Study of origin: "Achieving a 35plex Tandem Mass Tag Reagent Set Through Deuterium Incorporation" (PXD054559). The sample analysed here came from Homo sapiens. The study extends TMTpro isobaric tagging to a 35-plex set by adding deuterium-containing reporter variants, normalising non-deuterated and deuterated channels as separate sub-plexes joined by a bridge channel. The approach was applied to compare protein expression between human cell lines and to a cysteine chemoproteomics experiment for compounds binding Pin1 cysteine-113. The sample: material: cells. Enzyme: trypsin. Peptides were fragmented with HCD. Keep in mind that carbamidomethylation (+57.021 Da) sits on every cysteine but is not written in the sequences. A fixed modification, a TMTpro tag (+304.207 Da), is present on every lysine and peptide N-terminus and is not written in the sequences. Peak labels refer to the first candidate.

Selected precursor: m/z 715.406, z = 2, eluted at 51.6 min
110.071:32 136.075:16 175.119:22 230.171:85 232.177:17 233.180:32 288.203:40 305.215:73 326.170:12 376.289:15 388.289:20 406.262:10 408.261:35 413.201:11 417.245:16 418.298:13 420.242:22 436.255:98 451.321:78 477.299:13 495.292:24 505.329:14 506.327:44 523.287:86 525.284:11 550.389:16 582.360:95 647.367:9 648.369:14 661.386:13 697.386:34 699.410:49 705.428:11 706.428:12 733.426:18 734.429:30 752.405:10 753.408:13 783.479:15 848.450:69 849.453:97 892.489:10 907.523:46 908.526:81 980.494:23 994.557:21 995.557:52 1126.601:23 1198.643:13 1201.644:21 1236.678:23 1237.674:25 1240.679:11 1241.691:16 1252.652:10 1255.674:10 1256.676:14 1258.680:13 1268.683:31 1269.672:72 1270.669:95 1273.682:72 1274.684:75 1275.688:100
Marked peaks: 305.215 cleaved tag, 326.170 internal-PLD, 408.261 a1, 413.201 internal-SPLD, 436.255 b1, 451.321 y1, 495.292 a2, 523.287 b2, 582.360 y2, 697.386 y3, 705.428 a4, 733.426 b4, 848.450 b5, 907.523 y5, 994.557 y6
ID: MSPLDMK
Assignment confidence: 98%
Formula: C50[13C]14H110N10[15N]4O17S2 | Monoisotopic mass: 1428.7966 Da | Matched intensity: 32% | Backbone bonds with an ion: 5 of 6 | Protein's organism: Homo sapiens | Neutral mass: 1428.797 Da | Order not shown by the fragments: P3-L4